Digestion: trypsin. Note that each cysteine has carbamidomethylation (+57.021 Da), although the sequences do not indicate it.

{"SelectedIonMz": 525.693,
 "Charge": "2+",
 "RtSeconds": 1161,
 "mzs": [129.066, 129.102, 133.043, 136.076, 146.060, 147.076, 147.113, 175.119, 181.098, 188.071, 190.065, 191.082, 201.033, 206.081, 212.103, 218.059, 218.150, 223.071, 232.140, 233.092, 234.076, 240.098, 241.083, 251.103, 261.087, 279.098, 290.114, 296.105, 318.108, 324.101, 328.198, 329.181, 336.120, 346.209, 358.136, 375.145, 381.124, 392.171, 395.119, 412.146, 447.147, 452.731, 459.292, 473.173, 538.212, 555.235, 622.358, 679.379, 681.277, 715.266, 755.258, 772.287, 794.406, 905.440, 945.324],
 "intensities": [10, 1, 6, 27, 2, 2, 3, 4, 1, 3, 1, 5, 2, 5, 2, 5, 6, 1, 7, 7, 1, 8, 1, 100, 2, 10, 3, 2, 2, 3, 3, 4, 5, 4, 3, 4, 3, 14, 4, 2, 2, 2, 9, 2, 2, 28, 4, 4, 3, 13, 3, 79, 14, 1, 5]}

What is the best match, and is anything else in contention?
- DYGCYCGR (99%)

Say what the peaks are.
133.043,immonium C(cam)
136.076,immonium Y
175.119,y1
190.065,int(GC-CO)
218.059,int(GC)
232.140,y2
251.103,a2
261.087,b2-H2O
279.098,b2
296.105,int(CY-CO)
318.108,b3-H2O
324.101,int(CY)
336.120,b3
358.136,y5 2+
375.145,y3-NH3
381.124,int(YGC)
392.171,y3
538.212,y4-NH3
555.235,y4
715.266,y5
755.258,y6-NH3
772.287,y6

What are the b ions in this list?
b2 and b3.

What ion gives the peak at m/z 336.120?
m/z 336.120 is identified as b3, representing the first 3 residues (DYG), charge 1+.

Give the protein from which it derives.
Basic phospholipase A2 CM-II (P00603, Naja mossambica), residues 23 to 30 (not unique: other genes encoding it, 4).